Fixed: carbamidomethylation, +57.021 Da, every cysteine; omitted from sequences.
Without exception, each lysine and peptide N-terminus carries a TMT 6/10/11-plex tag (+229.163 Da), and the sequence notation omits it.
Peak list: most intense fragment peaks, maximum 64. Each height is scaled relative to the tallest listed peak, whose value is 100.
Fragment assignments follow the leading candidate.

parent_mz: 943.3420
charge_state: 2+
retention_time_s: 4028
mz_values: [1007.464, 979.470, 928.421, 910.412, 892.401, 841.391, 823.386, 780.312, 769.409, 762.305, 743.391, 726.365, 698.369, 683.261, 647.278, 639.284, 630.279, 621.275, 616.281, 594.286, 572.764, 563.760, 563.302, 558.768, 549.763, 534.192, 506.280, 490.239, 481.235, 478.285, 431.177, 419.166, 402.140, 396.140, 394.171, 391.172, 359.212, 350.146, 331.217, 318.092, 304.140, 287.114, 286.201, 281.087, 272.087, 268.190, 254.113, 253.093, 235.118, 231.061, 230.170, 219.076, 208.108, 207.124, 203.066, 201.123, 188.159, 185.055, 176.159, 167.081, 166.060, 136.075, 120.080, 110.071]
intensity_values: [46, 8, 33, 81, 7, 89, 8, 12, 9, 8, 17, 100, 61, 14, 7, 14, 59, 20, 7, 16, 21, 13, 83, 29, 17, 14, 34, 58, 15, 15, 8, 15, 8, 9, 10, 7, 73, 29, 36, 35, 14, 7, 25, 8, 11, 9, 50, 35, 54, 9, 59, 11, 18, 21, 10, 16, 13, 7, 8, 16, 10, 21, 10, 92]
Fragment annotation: 359.212 = b1 +E, 506.280 = b2 +F, 563.302 = b3 +G, 726.365 = b4 +Y, 841.391 = b5 +D, 203.066 = y2-H3PO4, 318.092 = y3-H3PO4, 431.177 = y4-H3PO4, 683.261 = y6-H3PO4, 780.312 = y7-H3PO4, 823.386 = b5-H2O, 910.412 = b6-H3PO4, 1007.464 = b7-H3PO4, 572.764 = b8-H3PO4²⁺, 630.279 = b9-H3PO4²⁺, 331.217 = a1, 478.285 = a2, 698.369 = a4, 207.124 = internal PH-CO, 235.118 = internal PH, 253.093 = internal HD, 350.146 = internal PHD, 110.071 = H immonium, 120.080 = F immonium, 136.075 = Y immonium, 230.170 = whole tag
Peptide call: EFGYDS[Phospho]PHDLDS[Phospho]D (99%)
Modified residues: phosphorylation on S6 and phosphorylation on S12
Chemical formula: C72[13C]4H107N16[15N]O35P2
Theoretical neutral mass: 1884.6695 Da
Intensity explained: 66%
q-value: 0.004
Protein: Probable RNA polymerase II nuclear localization protein SLC7A6OS (SLC7A6OS, Q96CW6)
Residues: 297-309
Taxon: Homo sapiens

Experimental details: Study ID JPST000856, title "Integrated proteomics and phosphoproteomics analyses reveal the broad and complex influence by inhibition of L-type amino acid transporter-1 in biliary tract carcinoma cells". This one is from Homo sapiens. Experimental condition: strain: KKU-100; material: biliary tract cancer cells; extract: IMAC phosphopeptide enrichment. The sample was digested using trypsin. Spectrometer: Q Exactive.